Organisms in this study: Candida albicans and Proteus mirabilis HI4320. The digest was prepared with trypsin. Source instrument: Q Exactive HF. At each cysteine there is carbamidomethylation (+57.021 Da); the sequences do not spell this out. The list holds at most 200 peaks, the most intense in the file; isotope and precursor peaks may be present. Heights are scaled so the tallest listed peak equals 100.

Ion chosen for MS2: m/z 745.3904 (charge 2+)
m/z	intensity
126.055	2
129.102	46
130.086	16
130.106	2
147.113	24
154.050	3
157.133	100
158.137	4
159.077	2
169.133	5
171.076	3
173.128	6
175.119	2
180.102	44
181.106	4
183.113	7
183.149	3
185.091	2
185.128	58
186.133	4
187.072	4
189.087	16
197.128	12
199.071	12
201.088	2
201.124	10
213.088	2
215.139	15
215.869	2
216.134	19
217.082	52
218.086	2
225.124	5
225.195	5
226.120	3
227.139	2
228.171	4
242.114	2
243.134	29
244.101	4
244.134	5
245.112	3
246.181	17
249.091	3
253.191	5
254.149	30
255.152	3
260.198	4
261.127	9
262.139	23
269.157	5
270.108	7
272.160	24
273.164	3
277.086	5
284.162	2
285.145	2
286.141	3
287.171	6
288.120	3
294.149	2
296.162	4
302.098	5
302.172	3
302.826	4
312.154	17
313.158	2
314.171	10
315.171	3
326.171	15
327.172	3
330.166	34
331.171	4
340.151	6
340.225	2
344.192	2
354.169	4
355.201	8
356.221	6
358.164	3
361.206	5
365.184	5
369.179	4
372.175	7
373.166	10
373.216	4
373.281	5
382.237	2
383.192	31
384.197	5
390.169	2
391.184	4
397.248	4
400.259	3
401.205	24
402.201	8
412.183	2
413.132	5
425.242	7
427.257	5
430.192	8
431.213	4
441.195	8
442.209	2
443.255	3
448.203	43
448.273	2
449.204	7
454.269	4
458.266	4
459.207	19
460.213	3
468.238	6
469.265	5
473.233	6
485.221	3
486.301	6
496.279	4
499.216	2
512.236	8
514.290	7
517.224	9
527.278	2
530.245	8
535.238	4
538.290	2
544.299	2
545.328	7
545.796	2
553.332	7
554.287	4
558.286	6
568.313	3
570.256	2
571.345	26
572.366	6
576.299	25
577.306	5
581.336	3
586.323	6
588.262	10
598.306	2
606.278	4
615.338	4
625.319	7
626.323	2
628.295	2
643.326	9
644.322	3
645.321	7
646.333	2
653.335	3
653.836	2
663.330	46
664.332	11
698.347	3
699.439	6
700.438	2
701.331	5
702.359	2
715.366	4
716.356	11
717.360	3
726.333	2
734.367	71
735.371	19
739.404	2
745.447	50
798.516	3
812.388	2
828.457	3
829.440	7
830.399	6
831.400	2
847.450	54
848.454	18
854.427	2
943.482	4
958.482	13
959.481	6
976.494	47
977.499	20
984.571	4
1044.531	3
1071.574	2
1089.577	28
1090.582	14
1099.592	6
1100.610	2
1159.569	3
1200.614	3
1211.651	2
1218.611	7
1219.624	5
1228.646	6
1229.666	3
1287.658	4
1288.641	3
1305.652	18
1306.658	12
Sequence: ALSELEIASKGEDK (confidence 99%)
PTMs: none | Molecular formula: C63H108N16O25 | Monoisotopic mass: 1488.7672 Da | Precursor mass error: -0.6 ppm | Cleavages seen: 12 of 13 | Protein match: Chaperone protein DnaK (dnaK, B4F2V5) | Observed mass: 1488.766 Da | Residues whose order the peaks leave open: A1-L2
Peak labels: 129.102 is y1-H2O; 130.086 is y1-NH3; 130.106 is y1-H2O iso1; 147.113 is y1; 157.133 is a2; 158.137 is a2 iso1; 159.077 is AS internal; 173.128 is LS-CO internal; 183.113 is LS-H2O internal; 185.128 is b2; 186.133 is b2 iso1; 187.072 is GE internal; 189.087 is SE-CO internal; 199.071 is SE-H2O internal; 201.124 is LS internal; 215.139 is EL-CO internal; 216.134 is SK internal; 217.082 is SE internal; 218.086 is SE internal iso1; 225.124 is EL-H2O internal; 243.134 is EL internal; 245.112 is y2-NH3; 254.149 is b3-H2O; 255.152 is b3-H2O iso1; 262.139 is y2; 272.160 is b3; 273.164 is b3 iso1; 287.171 is ASK internal; 296.162 is EIA-H2O internal; 302.098 is GED internal; 312.154 is LSE-H2O internal; 313.158 is LSE-H2O internal iso1; 314.171 is EIA internal; 315.171 is EIA internal iso1; 330.166 is LSE internal; 331.171 is LSE internal iso1; 344.192 is ASKG internal; 372.175 is ELE internal; 383.192 is b4-H2O; 384.197 is b4-H2O iso1; 391.184 is y3; 401.205 is b4; 427.257 is LEIA internal; 430.192 is y4-H2O; 448.203 is y4; 449.204 is y4 iso1; 459.207 is SELE internal; 460.213 is SELE internal iso1; 496.279 is b5-H2O; 514.290 is b5; 558.286 is y5-H2O; 576.299 is y5; 577.306 is y5 iso1; 615.338 is a6; 625.319 is b6-H2O; 626.323 is b6-H2O iso1; 643.326 is b6; 645.321 is y6-H2O; 653.335 is y12++; 653.836 is y12++ iso1; 663.330 is y6; 664.332 is y6 iso1; 716.356 is y7-H2O; 717.360 is y7-H2O iso1; 734.367 is y7; 735.371 is y7 iso1; 829.440 is y8-H2O; 847.450 is y8; 848.454 is y8 iso1; 958.482 is y9-H2O; 959.481 is y9-H2O iso1; 976.494 is y9; 977.499 is y9 iso1; 1071.574 is y10-H2O; 1089.577 is y10; 1090.582 is y10 iso1; 1099.592 is b11; 1200.614 is y11-H2O; 1218.611 is y11; 1219.624 is y11 iso1; 1228.646 is b12; 1305.652 is y12; 1306.658 is y12 iso1